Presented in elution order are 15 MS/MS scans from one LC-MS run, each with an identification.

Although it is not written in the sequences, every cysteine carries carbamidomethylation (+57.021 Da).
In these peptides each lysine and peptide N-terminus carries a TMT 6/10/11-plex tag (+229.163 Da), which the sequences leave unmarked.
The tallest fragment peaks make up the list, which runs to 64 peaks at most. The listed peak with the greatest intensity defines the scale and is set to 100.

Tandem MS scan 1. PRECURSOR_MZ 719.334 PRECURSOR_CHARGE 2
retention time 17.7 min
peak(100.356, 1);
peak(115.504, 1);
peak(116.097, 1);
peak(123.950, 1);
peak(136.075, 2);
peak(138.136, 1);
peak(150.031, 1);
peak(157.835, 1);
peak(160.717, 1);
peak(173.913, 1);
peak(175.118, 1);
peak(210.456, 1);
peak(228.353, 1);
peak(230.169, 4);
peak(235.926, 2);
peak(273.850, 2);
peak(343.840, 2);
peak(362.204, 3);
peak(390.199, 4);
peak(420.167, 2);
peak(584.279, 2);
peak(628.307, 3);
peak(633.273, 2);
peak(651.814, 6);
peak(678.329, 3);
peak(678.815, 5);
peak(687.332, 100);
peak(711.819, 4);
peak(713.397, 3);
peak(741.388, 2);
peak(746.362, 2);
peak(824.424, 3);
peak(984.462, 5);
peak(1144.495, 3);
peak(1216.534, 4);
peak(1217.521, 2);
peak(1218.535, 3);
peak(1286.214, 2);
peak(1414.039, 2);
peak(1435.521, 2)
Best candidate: CHTIM[Oxidation]NCTR (confidence 90%)
What each peak is: y1 = 175.118; b1 = 390.199; b3 = 628.307; b4 = 741.388; y5-CH4SO = 633.273; y6-CH4SO = 746.362; b5-CH4SO = 824.424; b6-H2O = 984.462; b7-H2O = 1144.495; a1 = 362.204; a4 = 713.397; p-CH4SO++ = 687.332; intact tag = 230.169

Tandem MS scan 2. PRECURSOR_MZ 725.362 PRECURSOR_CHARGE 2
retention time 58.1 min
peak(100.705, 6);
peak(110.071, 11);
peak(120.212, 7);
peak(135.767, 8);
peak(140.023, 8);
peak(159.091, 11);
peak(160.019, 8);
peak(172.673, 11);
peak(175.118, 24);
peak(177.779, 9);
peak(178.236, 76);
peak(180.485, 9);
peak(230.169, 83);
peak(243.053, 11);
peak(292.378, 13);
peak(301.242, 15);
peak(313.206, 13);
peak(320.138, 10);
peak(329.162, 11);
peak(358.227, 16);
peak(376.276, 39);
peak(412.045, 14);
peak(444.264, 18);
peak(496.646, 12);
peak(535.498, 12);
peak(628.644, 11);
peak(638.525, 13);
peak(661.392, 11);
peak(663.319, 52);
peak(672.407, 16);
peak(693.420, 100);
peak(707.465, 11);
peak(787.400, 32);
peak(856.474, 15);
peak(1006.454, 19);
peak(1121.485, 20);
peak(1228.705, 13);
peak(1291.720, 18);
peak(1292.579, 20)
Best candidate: VDEVDSQSWR (confidence 90%)
What each peak is: y1 = 175.118; y5 = 663.319; y8 = 1006.454; y9 = 1121.485; b2 = 444.264; b5 = 787.400; a1 = 301.242; imm. W = 159.091; intact tag = 230.169

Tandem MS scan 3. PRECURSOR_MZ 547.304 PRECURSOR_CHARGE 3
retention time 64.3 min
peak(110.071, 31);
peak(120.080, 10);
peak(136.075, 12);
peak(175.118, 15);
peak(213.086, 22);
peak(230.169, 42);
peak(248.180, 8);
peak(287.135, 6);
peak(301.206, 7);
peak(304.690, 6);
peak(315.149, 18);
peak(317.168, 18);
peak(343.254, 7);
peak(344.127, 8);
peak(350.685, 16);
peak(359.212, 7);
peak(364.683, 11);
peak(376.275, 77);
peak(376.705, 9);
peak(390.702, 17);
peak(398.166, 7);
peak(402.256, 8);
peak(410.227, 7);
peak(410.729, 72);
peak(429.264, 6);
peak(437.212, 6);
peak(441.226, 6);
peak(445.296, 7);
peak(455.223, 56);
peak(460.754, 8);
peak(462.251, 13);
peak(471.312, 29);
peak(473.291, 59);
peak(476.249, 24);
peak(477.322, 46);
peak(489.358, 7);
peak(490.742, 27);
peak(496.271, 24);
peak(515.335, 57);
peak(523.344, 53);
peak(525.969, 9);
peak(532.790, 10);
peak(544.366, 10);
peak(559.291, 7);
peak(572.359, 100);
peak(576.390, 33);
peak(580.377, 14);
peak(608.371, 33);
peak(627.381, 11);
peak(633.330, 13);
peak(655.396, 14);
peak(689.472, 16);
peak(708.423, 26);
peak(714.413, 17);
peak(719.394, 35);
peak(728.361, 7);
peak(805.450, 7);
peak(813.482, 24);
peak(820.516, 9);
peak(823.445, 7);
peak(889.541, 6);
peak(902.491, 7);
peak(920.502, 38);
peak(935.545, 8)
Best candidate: ATAVM[Oxidation]PDGQFK as its M+1 isotope (confidence 90%)
What each peak is: y1 = 376.275; y2 = 523.344; y4 = 708.423; y5 = 823.445; y6 = 920.502; y6++ = 460.754; b1 = 301.206; b2 = 402.256; b3 = 473.291; b4 = 572.359; b5 = 719.394; y6-H2O = 902.491; b5-CH4SO = 655.396; a3 = 445.296; a4 = 544.366; internal PDGQ = 398.166; imm. F = 120.080; intact tag = 230.169
Probable co-eluting peptide: LQHPDMLVTK (3+), giving b2 = 471.312; y2 = 477.322; y3 = 576.390; b3 = 608.371; y4 = 689.472; y5 = 820.516; y6 = 935.545

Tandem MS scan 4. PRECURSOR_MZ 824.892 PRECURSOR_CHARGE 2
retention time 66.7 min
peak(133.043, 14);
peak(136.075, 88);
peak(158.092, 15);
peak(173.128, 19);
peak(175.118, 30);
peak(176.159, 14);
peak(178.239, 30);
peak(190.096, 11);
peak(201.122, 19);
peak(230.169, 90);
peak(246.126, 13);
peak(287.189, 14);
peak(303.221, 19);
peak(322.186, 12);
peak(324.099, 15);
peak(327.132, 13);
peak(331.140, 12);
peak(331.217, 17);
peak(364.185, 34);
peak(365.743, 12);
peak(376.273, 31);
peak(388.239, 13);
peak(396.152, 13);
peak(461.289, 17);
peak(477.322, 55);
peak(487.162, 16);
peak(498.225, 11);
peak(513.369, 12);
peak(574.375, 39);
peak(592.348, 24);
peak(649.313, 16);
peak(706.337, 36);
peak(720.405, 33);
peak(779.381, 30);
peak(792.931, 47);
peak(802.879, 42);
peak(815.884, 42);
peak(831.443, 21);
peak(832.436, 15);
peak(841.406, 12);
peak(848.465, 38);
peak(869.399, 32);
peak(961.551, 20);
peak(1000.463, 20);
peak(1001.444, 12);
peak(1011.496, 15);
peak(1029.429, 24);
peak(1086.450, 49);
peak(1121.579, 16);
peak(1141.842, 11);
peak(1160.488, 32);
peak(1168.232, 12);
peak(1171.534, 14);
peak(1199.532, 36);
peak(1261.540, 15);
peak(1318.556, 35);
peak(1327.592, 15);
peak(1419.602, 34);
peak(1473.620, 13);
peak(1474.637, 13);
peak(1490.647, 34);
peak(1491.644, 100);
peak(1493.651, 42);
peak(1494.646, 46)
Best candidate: TGTCGYCGLQFR (confidence 99%)
What each peak is: y1 = 175.118; y2 = 322.186; y8 = 1000.463; y9 = 1160.488; y10 = 1261.540; y11 = 1318.556; b1 = 331.217; b2 = 388.239; b4 = 649.313; b5 = 706.337; b6 = 869.399; b7 = 1029.429; b8 = 1086.450; b9 = 1199.532; b10 = 1327.592; y1-NH3 = 158.092; a1 = 303.221; a3 = 461.289; a6 = 841.406; a9 = 1171.534; p-H2O++ = 815.884; internal CGL = 331.140; imm. C(cam) = 133.043; imm. Y = 136.075; intact tag = 230.169

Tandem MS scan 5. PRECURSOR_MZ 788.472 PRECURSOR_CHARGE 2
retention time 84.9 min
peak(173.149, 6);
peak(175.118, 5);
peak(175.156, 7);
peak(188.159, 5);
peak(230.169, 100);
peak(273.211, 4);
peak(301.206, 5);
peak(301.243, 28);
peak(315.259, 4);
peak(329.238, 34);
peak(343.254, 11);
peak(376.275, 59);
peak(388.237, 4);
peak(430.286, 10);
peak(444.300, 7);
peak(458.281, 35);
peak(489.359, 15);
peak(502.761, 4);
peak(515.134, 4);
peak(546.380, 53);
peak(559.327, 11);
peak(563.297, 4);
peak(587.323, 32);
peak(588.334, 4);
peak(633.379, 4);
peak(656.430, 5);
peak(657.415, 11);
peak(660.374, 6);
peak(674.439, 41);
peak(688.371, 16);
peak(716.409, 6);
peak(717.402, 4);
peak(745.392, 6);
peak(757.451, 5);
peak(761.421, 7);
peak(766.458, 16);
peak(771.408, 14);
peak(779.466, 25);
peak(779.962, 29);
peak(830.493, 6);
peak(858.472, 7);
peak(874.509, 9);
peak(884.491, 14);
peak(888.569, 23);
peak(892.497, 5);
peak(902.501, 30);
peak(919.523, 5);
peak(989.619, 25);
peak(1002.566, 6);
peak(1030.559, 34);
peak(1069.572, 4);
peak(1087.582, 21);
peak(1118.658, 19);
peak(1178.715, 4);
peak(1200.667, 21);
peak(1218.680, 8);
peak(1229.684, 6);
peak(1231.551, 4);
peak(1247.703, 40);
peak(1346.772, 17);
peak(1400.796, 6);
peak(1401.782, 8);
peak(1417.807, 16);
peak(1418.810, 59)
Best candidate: VEETTIQGLK (confidence 99%)
What each peak is: y1 = 376.275; y2 = 489.359; y3 = 546.380; y4 = 674.439; y6 = 888.569; y7 = 989.619; y8 = 1118.658; y9 = 1247.703; b1 = 329.238; b2 = 458.281; b3 = 587.323; b4 = 688.371; b6 = 902.501; b7 = 1030.559; b8 = 1087.582; b9 = 1200.667; y4-H2O = 656.430; y4-NH3 = 657.415; y9-H2O = 1229.684; b5-H2O = 771.408; b6-H2O = 884.491; b8-H2O = 1069.572; a1 = 301.243; a2 = 430.286; a3 = 559.327; a4 = 660.374; a6 = 874.509; a7 = 1002.566; p-H2O++ = 779.466; p-NH3++ = 779.962; intact tag = 230.169

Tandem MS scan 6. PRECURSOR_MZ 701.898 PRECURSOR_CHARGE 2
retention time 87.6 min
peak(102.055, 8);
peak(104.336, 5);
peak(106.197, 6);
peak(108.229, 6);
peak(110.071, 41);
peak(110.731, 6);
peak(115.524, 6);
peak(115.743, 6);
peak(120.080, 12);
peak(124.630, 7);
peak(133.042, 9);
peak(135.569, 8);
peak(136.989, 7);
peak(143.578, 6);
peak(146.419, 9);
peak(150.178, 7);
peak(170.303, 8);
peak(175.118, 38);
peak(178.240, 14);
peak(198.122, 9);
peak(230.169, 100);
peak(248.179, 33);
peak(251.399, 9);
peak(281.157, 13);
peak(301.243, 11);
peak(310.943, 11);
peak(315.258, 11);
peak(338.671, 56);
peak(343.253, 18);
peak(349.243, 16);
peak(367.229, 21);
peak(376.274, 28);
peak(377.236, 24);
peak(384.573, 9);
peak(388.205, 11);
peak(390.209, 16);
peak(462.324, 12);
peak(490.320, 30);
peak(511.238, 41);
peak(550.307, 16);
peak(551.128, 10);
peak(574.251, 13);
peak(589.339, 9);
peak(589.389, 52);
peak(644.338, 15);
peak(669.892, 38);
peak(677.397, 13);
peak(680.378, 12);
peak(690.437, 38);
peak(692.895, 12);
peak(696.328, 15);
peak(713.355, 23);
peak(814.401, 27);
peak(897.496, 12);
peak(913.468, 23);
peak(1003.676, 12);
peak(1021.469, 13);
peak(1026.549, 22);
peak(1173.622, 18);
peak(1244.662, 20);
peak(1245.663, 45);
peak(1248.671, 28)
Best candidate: FLVTPPEGSAR (confidence 99%)
What each peak is: y1 = 175.118; y4 = 390.209; y7 = 713.355; y8 = 814.401; y9 = 913.468; y10 = 1026.549; b1 = 377.236; b2 = 490.320; b3 = 589.389; b4 = 690.437; y7-NH3 = 696.328; a1 = 349.243; a2 = 462.324; p-H2O++ = 692.895; imm. E = 102.055; imm. F = 120.080; intact tag = 230.169

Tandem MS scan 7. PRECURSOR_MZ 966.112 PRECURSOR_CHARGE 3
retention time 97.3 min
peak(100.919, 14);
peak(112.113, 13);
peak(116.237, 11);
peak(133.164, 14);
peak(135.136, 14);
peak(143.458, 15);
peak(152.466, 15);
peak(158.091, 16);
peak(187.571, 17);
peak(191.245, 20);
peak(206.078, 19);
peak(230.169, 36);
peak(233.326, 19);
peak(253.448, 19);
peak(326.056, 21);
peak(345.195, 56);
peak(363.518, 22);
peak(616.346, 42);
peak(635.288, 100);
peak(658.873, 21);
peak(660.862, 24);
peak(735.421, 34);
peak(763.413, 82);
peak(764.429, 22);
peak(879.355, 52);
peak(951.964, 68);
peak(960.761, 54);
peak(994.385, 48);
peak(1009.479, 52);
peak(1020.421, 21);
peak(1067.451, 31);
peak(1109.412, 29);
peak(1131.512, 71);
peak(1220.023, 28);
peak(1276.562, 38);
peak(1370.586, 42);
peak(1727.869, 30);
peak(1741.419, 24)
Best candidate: DLTGFPASLNQREEDDEDCVNSR (confidence 90%)
What each peak is: y5 = 635.288; y7 = 879.355; y8 = 994.385; y9 = 1109.412; y18++ = 1067.451; y21++ = 1220.023; y22++ = 1276.562; b1 = 345.195; b4 = 616.346; b5 = 763.413; b15++ = 951.964; b16++ = 1009.479; b18++ = 1131.512; y1-NH3 = 158.091; a5 = 735.421; intact tag = 230.169

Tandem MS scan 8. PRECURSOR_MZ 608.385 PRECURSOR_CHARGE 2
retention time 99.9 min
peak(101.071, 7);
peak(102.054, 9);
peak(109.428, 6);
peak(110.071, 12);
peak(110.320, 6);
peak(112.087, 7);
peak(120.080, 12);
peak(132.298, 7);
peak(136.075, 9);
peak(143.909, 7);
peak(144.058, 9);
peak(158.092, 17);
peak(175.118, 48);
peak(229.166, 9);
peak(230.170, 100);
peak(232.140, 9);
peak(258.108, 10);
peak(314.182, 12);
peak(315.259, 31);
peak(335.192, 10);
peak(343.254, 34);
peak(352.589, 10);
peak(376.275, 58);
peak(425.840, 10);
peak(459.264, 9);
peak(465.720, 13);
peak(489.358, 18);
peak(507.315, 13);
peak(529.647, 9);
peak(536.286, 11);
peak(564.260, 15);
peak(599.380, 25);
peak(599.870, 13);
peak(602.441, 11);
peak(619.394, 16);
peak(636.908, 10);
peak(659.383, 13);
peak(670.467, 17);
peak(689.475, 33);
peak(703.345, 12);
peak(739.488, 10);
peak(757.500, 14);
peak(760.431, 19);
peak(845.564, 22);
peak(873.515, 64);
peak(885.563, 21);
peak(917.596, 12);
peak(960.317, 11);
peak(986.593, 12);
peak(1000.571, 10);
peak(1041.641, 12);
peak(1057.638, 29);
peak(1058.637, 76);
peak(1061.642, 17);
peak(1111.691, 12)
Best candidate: ILTLSQVGR (confidence 99%)
What each peak is: y1 = 175.118; y2 = 232.140; y4 = 459.264; y6 = 659.383; y7 = 760.431; y8 = 873.515; b1 = 343.254; b4 = 670.467; b5 = 757.500; b6 = 885.563; b8 = 1041.641; y1-NH3 = 158.092; y3-NH3 = 314.182; b5-H2O = 739.488; a1 = 315.259; p-H2O++ = 599.380; p-NH3++ = 599.870; imm. Q = 101.071; imm. R-NH3 = 112.087; intact tag = 230.170

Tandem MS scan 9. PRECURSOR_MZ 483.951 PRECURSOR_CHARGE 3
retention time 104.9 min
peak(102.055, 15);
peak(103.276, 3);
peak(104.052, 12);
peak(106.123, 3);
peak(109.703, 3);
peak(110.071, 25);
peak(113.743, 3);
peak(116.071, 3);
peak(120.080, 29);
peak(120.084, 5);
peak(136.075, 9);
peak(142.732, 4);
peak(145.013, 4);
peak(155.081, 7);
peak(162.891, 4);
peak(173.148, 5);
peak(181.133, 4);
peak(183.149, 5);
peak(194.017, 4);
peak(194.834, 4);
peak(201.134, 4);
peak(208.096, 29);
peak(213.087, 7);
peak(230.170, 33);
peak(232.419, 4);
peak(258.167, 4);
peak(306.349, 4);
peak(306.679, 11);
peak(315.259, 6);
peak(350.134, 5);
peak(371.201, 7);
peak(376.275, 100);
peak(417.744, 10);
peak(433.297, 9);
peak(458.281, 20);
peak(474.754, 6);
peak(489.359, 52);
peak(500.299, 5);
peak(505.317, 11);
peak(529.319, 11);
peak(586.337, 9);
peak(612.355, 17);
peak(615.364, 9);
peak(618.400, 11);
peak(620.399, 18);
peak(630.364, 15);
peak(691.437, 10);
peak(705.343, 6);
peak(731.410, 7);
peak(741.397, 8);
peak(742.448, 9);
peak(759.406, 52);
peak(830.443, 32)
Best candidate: IDATEAMIK (confidence 99%)
What each peak is: y1 = 376.275; y2 = 489.359; y3 = 620.399; y4 = 691.437; b2 = 458.281; b3 = 529.319; b4 = 630.364; b5 = 759.406; b6 = 830.443; b4-H2O = 612.355; b5-H2O = 741.397; a1 = 315.259; a5 = 731.410; imm. E = 102.055; imm. M = 104.052; intact tag = 230.170

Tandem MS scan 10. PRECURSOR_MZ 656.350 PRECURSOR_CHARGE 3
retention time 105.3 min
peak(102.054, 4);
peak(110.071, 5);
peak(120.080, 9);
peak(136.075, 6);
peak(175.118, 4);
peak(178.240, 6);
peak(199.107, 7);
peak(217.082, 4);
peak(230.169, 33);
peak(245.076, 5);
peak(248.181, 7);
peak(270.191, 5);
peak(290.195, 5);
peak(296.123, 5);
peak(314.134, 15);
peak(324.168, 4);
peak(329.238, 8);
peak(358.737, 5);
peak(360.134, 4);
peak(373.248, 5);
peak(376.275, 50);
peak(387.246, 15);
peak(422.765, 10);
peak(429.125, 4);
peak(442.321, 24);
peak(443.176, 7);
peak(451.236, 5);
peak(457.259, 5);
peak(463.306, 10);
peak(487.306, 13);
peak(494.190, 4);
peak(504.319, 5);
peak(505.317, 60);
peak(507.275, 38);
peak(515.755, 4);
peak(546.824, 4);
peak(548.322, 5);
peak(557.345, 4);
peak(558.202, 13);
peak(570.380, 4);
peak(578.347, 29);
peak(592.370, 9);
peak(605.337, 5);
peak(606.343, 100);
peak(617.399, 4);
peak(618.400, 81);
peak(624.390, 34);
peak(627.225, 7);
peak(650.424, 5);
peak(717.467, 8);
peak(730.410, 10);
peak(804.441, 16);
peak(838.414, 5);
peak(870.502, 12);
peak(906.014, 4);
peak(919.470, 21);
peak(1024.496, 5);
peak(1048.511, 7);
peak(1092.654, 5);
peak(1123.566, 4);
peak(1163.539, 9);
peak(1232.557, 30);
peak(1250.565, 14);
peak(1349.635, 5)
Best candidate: YNVPTDEDSVLEK (confidence 99%)
What each peak is: y1 = 376.275; y2 = 505.317; y3 = 618.400; y4 = 717.467; b2 = 507.275; b3 = 606.343; b5 = 804.441; b6 = 919.470; b7 = 1048.511; b8 = 1163.539; b9 = 1250.565; b10 = 1349.635; y2-H2O = 487.306; b9-H2O = 1232.557; a3 = 578.347; internal PT = 199.107; internal TD = 217.082; internal DE = 245.076; internal PTD-H2O = 296.123; internal PTD = 314.134; internal PTDE = 443.176; internal PTDED = 558.202; imm. E = 102.054; imm. Y = 136.075; intact tag = 230.169

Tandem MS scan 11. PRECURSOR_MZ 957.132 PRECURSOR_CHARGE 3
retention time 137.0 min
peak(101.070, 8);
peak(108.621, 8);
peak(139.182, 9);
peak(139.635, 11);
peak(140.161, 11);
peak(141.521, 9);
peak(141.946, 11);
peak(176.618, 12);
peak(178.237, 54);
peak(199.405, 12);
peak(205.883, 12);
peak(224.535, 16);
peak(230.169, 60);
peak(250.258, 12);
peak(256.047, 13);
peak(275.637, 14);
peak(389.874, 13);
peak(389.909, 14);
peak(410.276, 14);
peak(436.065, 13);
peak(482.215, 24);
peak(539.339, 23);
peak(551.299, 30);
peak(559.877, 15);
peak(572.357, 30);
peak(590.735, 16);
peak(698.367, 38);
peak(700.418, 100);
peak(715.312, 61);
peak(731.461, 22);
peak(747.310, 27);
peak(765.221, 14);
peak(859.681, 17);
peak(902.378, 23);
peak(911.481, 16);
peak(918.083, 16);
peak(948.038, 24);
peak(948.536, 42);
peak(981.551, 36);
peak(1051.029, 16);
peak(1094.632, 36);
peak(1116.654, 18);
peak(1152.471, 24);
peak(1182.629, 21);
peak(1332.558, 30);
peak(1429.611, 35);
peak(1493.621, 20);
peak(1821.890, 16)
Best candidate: LQTQPPSLPGQPPM[Oxidation]YSGTFDCFR (confidence 90%)
What each peak is: y3 = 482.215; y7 = 902.378; y9 = 1152.471; y12 = 1493.621; y12++ = 747.310; b3 = 572.357; b4 = 700.418; b7 = 981.551; b8 = 1094.632; y11-CH4SO = 1332.558; y12-CH4SO = 1429.611; y12-CH4SO++ = 715.312; imm. Q = 101.070; intact tag = 230.169

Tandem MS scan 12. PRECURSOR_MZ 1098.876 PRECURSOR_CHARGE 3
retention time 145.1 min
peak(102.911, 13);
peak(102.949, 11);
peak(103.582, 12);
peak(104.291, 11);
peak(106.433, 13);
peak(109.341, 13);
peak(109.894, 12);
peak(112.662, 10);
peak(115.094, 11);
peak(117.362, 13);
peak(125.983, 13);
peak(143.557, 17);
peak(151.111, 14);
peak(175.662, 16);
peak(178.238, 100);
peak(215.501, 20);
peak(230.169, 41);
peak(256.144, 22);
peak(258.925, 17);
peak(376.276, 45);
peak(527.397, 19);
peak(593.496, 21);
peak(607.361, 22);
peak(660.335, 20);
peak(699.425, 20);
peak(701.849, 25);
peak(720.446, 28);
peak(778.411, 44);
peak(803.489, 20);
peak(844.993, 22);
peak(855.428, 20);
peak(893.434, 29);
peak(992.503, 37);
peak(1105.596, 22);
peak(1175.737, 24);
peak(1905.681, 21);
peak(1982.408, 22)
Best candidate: YLTLTHSCNTPWADNWLVDTGEDK (confidence 90%)
What each peak is: y1 = 376.276; y5 = 778.411; y6 = 893.434; y7 = 992.503; y8 = 1105.596; b3 = 607.361; b4 = 720.446; b9++ = 660.335; b5-H2O = 803.489; b10-H2O++ = 701.849; intact tag = 230.169

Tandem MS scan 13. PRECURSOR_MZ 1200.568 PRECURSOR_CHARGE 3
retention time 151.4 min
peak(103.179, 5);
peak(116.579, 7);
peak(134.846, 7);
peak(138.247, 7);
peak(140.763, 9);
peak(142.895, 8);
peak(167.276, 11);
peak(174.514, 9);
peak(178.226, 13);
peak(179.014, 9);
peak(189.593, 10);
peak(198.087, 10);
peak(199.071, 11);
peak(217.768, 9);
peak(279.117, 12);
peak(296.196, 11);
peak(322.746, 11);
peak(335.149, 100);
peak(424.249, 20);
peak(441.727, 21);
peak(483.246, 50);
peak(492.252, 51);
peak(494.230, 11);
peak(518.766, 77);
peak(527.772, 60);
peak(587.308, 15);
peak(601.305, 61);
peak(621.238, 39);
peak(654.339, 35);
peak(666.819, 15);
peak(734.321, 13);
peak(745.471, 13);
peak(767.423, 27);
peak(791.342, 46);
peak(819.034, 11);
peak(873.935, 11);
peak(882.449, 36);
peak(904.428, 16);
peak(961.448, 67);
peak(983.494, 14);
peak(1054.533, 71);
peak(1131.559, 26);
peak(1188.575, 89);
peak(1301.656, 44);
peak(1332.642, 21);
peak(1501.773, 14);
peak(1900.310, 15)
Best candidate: GHTELDTAFMYSDGQSESILGGLGLGLGGGDCR (confidence 99%)
What each peak is: y2 = 335.149; y6 = 621.238; y7 = 734.321; y8 = 791.342; y9 = 904.428; y10 = 961.448; y12 = 1131.559; y13 = 1188.575; y14 = 1301.656; y16 = 1501.773; b2 = 424.249; b4 = 654.339; b5 = 767.423; b6 = 882.449; b6++ = 441.727; b7 = 983.494; b7++ = 492.252; b8 = 1054.533; b8++ = 527.772; b9++ = 601.305; b10 = 1332.642; b10++ = 666.819; b7-H2O++ = 483.246; b8-H2O++ = 518.766; internal FM = 279.117

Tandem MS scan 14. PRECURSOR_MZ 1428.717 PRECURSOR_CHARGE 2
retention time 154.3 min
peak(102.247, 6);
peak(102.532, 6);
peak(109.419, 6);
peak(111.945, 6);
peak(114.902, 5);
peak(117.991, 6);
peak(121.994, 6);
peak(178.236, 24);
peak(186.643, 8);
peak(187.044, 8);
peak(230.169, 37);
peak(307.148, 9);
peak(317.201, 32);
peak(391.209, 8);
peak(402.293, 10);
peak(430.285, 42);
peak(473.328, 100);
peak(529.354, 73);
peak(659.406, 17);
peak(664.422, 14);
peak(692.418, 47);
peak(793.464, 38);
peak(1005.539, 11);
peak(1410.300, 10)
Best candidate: SLVYTPDYDSFTLDSYTWPK (confidence 90%)
What each peak is: y2 = 473.328; y3 = 659.406; b1 = 317.201; b2 = 430.285; b3 = 529.354; b4 = 692.418; b5 = 793.464; b7 = 1005.539; a2 = 402.293; a4 = 664.422; intact tag = 230.169

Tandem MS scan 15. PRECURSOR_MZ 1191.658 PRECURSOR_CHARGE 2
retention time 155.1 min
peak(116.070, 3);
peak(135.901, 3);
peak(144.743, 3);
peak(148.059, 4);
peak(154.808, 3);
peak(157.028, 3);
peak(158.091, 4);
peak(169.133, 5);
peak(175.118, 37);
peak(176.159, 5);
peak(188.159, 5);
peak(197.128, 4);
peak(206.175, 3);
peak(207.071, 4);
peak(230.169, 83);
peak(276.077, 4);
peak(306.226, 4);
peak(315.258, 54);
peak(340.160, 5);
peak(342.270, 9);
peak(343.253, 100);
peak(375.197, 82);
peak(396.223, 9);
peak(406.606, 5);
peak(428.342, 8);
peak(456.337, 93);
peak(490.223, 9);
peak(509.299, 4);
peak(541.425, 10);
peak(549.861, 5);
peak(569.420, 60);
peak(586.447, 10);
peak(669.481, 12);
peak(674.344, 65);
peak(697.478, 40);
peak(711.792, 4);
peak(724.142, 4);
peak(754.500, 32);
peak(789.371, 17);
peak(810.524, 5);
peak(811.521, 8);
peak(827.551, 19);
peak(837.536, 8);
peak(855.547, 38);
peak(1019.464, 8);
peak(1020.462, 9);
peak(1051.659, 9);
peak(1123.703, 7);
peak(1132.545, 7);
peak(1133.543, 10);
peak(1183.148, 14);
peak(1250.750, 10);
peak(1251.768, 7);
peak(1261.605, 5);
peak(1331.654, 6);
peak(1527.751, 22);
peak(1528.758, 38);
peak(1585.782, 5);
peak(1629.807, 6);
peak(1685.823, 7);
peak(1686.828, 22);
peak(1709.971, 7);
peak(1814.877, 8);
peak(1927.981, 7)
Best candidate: ILLQGTPVAQLTEDAIDAER (confidence 99%)
What each peak is: y1 = 175.118; y3 = 375.197; y4 = 490.223; y6 = 674.344; y7 = 789.371; y9 = 1019.464; y10 = 1132.545; y14 = 1527.751; y16 = 1685.823; b1 = 343.253; b2 = 456.337; b3 = 569.420; b4 = 697.478; b5 = 754.500; b6 = 855.547; b8 = 1051.659; y1-NH3 = 158.091; b6-H2O = 837.536; a1 = 315.258; a2 = 428.342; a3 = 541.425; a4 = 669.481; a6 = 827.551; p-NH3++ = 1183.148; internal PV-CO = 169.133; internal PV = 197.128; internal PVAQ = 396.223; intact tag = 230.169; y9 13C = 1020.462; y14 13C = 1528.758

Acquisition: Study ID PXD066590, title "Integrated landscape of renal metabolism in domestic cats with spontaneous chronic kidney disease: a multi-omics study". Derived from Felis catus. Experimental condition: material: kidney cortex. Protein digestion was performed with trypsin. Spectra were acquired on Orbitrap Fusion Lumos.